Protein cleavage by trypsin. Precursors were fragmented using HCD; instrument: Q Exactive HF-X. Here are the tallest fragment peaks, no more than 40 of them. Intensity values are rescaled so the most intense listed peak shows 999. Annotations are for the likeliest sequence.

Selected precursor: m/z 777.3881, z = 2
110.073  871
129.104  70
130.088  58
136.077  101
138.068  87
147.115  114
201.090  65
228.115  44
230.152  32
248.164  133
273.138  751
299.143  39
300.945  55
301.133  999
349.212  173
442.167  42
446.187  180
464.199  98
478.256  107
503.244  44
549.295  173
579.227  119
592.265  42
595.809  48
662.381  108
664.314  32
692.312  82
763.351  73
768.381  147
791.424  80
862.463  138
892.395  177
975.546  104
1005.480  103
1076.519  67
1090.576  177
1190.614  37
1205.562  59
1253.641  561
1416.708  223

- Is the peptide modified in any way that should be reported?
  No, none to report.

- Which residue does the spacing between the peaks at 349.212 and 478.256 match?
  The peaks are 129.044 apart, matching glutamate (E) with residue mass 129.043.

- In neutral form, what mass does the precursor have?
  First m/z − 1.00728, then × 2: 1552.762 Da.

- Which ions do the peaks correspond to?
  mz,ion
147.12,y1 +K
248.16,y2 +T
349.21,y3 +T
478.26,y4 +E
549.30,y5 +A
662.38,y6 +I
791.42,y7 +E
862.46,y8 +A
975.55,y9 +L
1090.58,y10 +D
1253.64,y11 +Y
1416.71,y12 +Y
301.13,b2 +HY
464.20,b3 +Y
579.23,b4 +D
692.31,b5 +L
763.35,b6 +A
892.40,b7 +E
1005.48,b8 +I
503.24,b8++
1076.52,b9 +A
1205.56,b10 +E
129.10,y1-H2O
130.09,y1-NH3
230.15,y2-H2O
446.19,b3-H2O
273.14,a2
664.31,a5
768.38,precursor-H2O++
201.09,internal AE
442.17,internal YYD
110.07,imm. H
136.08,imm. Y

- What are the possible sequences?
  HYYDLAEIAETTK (prob. 0.99)